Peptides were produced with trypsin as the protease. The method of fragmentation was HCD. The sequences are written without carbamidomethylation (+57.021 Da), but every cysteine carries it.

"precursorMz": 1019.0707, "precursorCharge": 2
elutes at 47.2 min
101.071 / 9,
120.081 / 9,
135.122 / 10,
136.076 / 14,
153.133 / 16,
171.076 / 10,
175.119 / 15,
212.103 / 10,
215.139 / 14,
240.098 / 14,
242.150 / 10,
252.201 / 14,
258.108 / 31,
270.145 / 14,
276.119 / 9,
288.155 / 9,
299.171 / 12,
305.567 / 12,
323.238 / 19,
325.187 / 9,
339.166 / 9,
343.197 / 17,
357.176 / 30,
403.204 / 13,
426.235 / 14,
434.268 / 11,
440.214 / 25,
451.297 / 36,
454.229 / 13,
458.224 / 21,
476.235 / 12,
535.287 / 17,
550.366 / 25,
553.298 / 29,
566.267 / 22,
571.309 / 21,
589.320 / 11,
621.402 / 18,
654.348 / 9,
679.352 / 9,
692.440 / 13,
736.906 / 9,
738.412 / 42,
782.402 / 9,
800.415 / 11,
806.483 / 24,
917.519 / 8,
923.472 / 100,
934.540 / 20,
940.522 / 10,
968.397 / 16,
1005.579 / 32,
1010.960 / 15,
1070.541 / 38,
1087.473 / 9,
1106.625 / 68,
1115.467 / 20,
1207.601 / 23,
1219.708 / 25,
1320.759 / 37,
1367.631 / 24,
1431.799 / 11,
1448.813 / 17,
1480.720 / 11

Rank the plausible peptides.
1. TSSVTLQTITAQNAAVQAVK[Label:13C(6)]: near certain, 99%

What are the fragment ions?
101.071 → imm. Q
135.122 → y1-H2O
153.133 → y1
171.076 → b2-H2O
215.139 → internal TL
242.150 → internal LQ
252.201 → y2
258.108 → b3-H2O
270.145 → internal SVT-H2O
276.119 → b3
288.155 → internal SVT
299.171 → internal AVQ
323.238 → y3
325.187 → internal TLQ-H2O
343.197 → internal TLQ
357.176 → b4-H2O
434.268 → y4-NH3
451.297 → y4
458.224 → b5-H2O
476.235 → b5
550.366 → y5
571.309 → b6-H2O
589.320 → b6
621.402 → y6
692.440 → y7
800.415 → b8-H2O
806.483 → y8
917.519 → y9-NH3
934.540 → y9
1005.579 → y10
1106.625 → y11
1219.708 → y12
1320.759 → y13
1431.799 → y14-NH3
1448.813 → y14

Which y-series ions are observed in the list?
y1, y2, y3, y4, y5, y6, y7, y8, y9, y10, y11, y12, y13 and y14.

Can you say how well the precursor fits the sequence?
+2.9 ppm, based on a calculated m/z of 1019.0677.